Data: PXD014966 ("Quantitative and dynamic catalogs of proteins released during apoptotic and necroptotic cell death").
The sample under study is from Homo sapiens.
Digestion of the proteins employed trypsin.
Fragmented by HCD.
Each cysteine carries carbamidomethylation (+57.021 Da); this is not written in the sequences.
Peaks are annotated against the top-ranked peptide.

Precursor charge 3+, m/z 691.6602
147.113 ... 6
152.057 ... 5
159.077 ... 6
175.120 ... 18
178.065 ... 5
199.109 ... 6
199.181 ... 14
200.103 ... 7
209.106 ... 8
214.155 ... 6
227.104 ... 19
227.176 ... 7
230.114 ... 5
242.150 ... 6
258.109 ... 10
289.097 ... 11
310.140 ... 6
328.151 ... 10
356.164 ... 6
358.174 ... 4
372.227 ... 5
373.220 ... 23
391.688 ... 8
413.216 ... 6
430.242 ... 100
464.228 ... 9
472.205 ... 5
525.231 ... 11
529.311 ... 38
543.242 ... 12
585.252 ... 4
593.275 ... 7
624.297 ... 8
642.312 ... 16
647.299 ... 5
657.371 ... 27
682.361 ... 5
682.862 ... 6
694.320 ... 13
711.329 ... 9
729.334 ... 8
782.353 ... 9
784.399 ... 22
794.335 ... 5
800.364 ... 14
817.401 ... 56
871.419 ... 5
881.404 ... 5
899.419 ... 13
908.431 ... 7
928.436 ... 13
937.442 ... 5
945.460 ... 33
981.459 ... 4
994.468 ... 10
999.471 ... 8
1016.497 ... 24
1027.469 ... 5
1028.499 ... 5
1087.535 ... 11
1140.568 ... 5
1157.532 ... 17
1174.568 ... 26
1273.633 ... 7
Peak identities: y_1 +R = 175.120, y_3 +PT = 373.220, y_4 +G = 430.242, y_5 +V = 529.311, y_6 +Q = 657.371, y_7 +C = 817.401, y_8 +Q = 945.460, y_9 +A = 1016.497, y_10 +A = 1087.535, y_11 +S = 1174.568, y_12 +V = 1273.633, y_18(2+) = 908.431, b_3 +GAE = 258.109, b_6 +PET = 585.252, b_10 = 899.419, y_4-NH3 = 413.216, y_8-NH3 = 928.436, y_8-H2O(2+) = 464.228, y_9-NH3 = 999.471, y_11-NH3 = 1157.532, b_10-H2O = 881.404, a_3 = 230.114, a_10 = 871.419, internal TG = 159.077, internal PT = 199.109, internal AQ = 200.103, internal EP = 227.104, internal QC = 289.097, internal PET-H2O = 310.140, internal PET = 328.151, internal SAAQ = 358.174, internal PETGS = 472.205, internal PETGSA = 543.242
Proposed sequence: GAEPETGSAVSAAQCQVGPTR (firm)
Modified residues: only the fixed ones | Molecular formula: C83H137N27O33S | Calculated monoisotopic mass: 2071.9593 Da | Bonds covered: 13 of 20 | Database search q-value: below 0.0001 | Source protein: Translation initiation factor eIF2B subunit delta (EIF2B4, Q9UI10) | Neutral mass: 2071.959 Da